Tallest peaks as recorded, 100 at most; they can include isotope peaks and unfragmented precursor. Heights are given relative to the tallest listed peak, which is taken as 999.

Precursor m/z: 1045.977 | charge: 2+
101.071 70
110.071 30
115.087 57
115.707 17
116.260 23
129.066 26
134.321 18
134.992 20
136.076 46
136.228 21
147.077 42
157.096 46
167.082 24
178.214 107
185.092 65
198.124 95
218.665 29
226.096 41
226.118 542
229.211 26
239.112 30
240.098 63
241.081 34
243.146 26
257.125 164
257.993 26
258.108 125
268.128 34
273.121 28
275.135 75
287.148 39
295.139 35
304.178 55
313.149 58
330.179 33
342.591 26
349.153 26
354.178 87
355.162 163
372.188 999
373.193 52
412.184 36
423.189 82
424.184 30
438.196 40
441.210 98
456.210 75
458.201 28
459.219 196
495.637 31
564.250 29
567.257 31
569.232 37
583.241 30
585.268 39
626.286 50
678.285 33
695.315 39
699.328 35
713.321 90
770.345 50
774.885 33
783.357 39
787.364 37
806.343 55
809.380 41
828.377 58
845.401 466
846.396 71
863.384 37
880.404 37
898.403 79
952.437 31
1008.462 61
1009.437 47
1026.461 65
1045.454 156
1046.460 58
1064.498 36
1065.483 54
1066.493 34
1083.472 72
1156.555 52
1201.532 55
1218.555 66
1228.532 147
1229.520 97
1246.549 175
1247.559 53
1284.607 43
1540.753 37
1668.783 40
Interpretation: SPQQSGQGQQGYPSTTSPQQ (confidence 99%)
PTMs: none | Chemical formula: C85H131N27O35 | Explained intensity: 70% | Bonds covered: 14 of 19 | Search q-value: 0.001 | Measured neutral mass: 2089.939 Da
Peaks accounted for: [(147.077, "y1 +Q"), (275.135, "y2 +Q"), (372.188, "y3 +P"), (459.219, "y4 +S"), (845.401, "y8"), (1008.462, "y9 +Y"), (1065.483, "y10 +G"), (185.092, "b2 +SP"), (313.149, "b3 +Q"), (441.210, "b4 +Q"), (585.268, "b6 +SG"), (713.321, "b7 +Q"), (770.345, "b8 +G"), (898.403, "b9 +Q"), (1026.461, "b10 +Q"), (1083.472, "b11 +G"), (1246.549, "b12 +Y"), (129.066, "y1-H2O"), (257.125, "y2-H2O"), (258.108, "y2-NH3"), (354.178, "y3-H2O"), (355.162, "y3-NH3"), (828.377, "y8-NH3"), (167.082, "b2-H2O"), (295.139, "b3-H2O"), (424.184, "b4-NH3"), (567.257, "b6-H2O"), (695.315, "b7-H2O"), (1009.437, "b10-NH3"), (1228.532, "b12-H2O"), (1229.520, "b12-NH3"), (157.096, "a2"), (1218.555, "a12"), (198.124, "internal PQ-CO"), (226.118, "internal PQ"), (273.121, "internal QSG"), (349.153, "internal QGY"), (626.286, "internal PQQSGQ"), (101.071, "immonium Q"), (136.076, "immonium Y"), (373.193, "y3 M+1"), (1066.493, "y10 M+1"), (1247.559, "b12 M+1")]

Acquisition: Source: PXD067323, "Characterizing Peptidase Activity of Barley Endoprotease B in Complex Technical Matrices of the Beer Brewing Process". The study covers Hordeum vulgare subsp. vulgare and Komagataella phaffii. The study characterises the cleavage specificity of recombinant barley endoprotease B, secreted by Komagataella phaffii, in four brewing matrices (raw barley, malt, wort and beer). Matrix extracts were incubated in triplicate with the enzyme or with water as a reference. Released peptides were analysed by peptidomics to derive cleavage motifs and gluten peptide hydrolysis. Enzyme: none (no digestion step). Spectra from Orbitrap Fusion Lumos, fragmentation method HCD.